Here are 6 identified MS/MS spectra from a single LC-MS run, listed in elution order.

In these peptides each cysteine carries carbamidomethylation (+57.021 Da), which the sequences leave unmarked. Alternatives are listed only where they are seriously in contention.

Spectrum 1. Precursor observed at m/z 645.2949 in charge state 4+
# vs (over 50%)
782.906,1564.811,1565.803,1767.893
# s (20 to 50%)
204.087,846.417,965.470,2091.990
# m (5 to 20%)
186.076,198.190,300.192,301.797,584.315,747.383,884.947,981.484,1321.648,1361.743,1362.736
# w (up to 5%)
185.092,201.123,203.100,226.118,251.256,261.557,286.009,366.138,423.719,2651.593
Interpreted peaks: {"201.12": "b2 +SI", "300.19": "b3 +V", "584.32": "b5 +FH", "747.38": "b6 +Y", "186.08": "ox HexNAc-H2O", "204.09": "ox HexNAc", "366.14": "ox HexHexNAc", "782.91": "Y1^2+", "965.47": "Y3^2+", "1361.74": "Y0", "1564.81": "Y1", "1767.89": "Y2", "2091.99": "Y4", "1362.74": "Y0 isotope", "1565.80": "Y1 isotope"}
Shortlist:
#1 SIVFHYPN(+1216.42)KTR (very likely)
Mods: an N-glycan of composition HexNAc2Hex5 on N8
Precursor error: +1.0 ppm
Bonds covered: 4 of 10
Order taken from the database: S1-I2, F4-H5, P7-R11

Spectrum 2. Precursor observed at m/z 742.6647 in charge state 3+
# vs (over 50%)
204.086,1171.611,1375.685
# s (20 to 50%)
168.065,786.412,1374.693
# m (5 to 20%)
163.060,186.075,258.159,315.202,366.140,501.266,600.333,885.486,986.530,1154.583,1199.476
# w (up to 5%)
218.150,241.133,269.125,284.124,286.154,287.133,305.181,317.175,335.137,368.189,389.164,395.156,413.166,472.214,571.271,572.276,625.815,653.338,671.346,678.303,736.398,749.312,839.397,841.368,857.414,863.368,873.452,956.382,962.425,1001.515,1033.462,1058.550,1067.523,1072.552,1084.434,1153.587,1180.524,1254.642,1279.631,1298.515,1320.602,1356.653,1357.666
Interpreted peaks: {"218.15": "y2 +AK", "315.20": "y3 +P", "501.27": "y5 +GE", "600.33": "y6 +V", "786.41": "y7 +W", "885.49": "y8 +V", "986.53": "y9 +T", "287.13": "b3 +NAT", "572.28": "b5 +VW", "671.35": "b6 +V", "857.41": "b8 +GE", "269.13": "b3-H2O", "368.19": "b4-H2O", "653.34": "b6-H2O", "839.40": "b8-H2O", "168.07": "ox HexNAc-2H2O", "186.08": "ox HexNAc-H2O", "204.09": "ox HexNAc", "366.14": "ox HexHexNAc", "1171.61": "Y0", "1374.69": "Y1", "258.16": "int VW-CO", "284.12": "int GEP", "286.15": "int VW"}
Shortlist:
#1 N(+1054.37)ATVWVGEPAK (very likely)
Mods: an N-glycan of composition HexNAc2Hex4 on N1
Precursor error: -0.5 ppm
Bonds covered: 7 of 10
Order taken from the database: N1-A2, G7-E8, A10-K11

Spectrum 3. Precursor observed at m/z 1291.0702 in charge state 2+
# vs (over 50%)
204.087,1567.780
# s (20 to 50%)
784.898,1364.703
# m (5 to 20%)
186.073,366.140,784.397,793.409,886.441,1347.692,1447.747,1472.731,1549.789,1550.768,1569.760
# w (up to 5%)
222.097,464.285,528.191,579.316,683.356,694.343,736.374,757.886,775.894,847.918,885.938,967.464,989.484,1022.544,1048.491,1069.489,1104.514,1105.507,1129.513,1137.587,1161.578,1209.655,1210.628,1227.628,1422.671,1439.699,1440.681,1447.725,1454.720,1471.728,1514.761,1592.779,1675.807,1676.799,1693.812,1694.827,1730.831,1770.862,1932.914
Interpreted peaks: {"464.29": "y4", "579.32": "y5 +D", "694.34": "y6 +D", "793.41": "y7 +V", "1022.54": "y9 +TK", "1137.59": "y10 +D", "1048.49": "b9", "1161.58": "b10 +L", "186.07": "ox HexNAc-H2O", "204.09": "ox HexNAc", "366.14": "ox HexHexNAc", "528.19": "ox Hex2HexNAc", "784.40": "Y1^2+", "885.94": "Y2^2+", "1364.70": "Y0", "1567.78": "Y1", "1770.86": "Y2", "1932.91": "Y3"}
Shortlist:
#1 LN(+1216.42)DTKVDDFLGK (very likely)
Mods: an N-glycan of composition HexNAc2Hex5 on N2
Precursor error: +1.8 ppm
Bonds covered: 8 of 11
Order taken from the database: L1-N2, T4-K5, G11-K12

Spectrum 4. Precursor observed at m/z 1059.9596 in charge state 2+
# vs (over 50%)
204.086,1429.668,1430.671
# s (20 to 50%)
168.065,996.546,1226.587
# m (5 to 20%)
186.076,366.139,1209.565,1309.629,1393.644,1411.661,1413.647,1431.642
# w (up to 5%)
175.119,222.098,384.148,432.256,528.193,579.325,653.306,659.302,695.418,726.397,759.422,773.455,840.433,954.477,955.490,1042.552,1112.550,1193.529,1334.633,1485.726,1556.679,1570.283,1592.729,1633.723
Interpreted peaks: {"175.12": "y1 +R", "432.26": "y4 +GTV", "579.33": "y5 +F", "726.40": "y6 +F", "840.43": "y7 +N", "954.48": "y8 +N", "1112.55": "y10 +GT", "168.07": "ox HexNAc-2H2O", "186.08": "ox HexNAc-H2O", "204.09": "ox HexNAc", "366.14": "ox HexHexNAc", "528.19": "ox Hex2HexNAc", "1226.59": "Y0", "1429.67": "Y1", "1430.67": "Y1 isotope"}
Shortlist:
#1 N(+892.32)GTNNFFGTVR (very likely)
Mods: an N-glycan of composition HexNAc2Hex3 on N1
Precursor error: +1.6 ppm
Bonds covered: 7 of 10
Order taken from the database: G2-T3, G8-V10

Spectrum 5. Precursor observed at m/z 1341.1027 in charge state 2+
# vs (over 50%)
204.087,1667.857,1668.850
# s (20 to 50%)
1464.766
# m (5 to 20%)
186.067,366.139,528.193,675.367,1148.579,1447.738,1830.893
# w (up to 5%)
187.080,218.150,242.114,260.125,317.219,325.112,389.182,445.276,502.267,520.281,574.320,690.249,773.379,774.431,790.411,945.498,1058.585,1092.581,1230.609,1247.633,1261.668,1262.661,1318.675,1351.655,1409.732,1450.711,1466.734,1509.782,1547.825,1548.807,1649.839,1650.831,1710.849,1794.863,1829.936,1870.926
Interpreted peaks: {"218.15": "y2 +AK", "317.22": "y3 +V", "445.28": "y4 +Q", "574.32": "y5 +E", "675.37": "y6 +T", "774.43": "y7 +V", "945.50": "y9 +GN", "1058.59": "y10 +L", "260.13": "b3 +SAT", "520.28": "b5 +FL", "790.41": "b8 +GNV", "1247.63": "b12", "1318.68": "b13 +A", "242.11": "b3-H2O", "389.18": "b4-H2O", "502.27": "b5-H2O", "773.38": "b8-NH3", "1230.61": "b12-NH3", "204.09": "ox HexNAc", "366.14": "ox HexHexNAc", "528.19": "ox Hex2HexNAc", "1464.77": "Y0", "1667.86": "Y1", "1870.93": "Y2", "1668.85": "Y1 isotope"}
Shortlist:
#1 SATFLGN(+1216.42)VTEQVAK (very likely)
Mods: an N-glycan of composition HexNAc2Hex5 on N7
Precursor error: +2.2 ppm
Bonds covered: 10 of 13
Order taken from the database: S1-T3, G6-N7

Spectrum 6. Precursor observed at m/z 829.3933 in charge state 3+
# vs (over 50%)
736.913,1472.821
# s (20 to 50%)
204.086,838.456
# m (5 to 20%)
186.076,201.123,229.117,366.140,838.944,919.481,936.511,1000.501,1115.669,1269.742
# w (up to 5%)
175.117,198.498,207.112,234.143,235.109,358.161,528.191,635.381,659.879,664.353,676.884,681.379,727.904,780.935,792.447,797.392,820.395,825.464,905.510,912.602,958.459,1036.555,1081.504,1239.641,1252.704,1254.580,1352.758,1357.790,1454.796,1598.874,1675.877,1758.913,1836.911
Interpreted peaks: {"234.14": "y2 +SK", "229.12": "b2 +DL", "358.16": "b3 +E", "681.38": "b6 +PLL", "792.45": "b7-NH3", "905.51": "b8-H2O", "201.12": "a2", "186.08": "ox HexNAc-H2O", "204.09": "ox HexNAc", "366.14": "ox HexHexNAc", "528.19": "ox Hex2HexNAc", "736.91": "Y1^2+", "838.46": "Y2^2+", "919.48": "Y3^2+", "1000.50": "Y4^2+", "1269.74": "Y0", "1472.82": "Y1", "1675.88": "Y2"}
Shortlist:
#1 DLEPLLKN(+1216.42)LSK (very likely)
Mods: an N-glycan of composition HexNAc2Hex5 on N8
Precursor error: +0.5 ppm
Bonds covered: 4 of 10
Order taken from the database: D1-L2, P4-L6, K7-L9, S10-K11

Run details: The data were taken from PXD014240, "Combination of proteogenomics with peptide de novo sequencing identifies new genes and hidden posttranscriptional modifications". The sample is from Sordaria macrospora. The sample: strain: R19027 (wild type); genotype: wild type; genome: PRJNA391581; material: mycelium; time: 7 days; medium: BMM liquid medium; method: trypsin digestion, pH 8. For digestion, trypsin was used.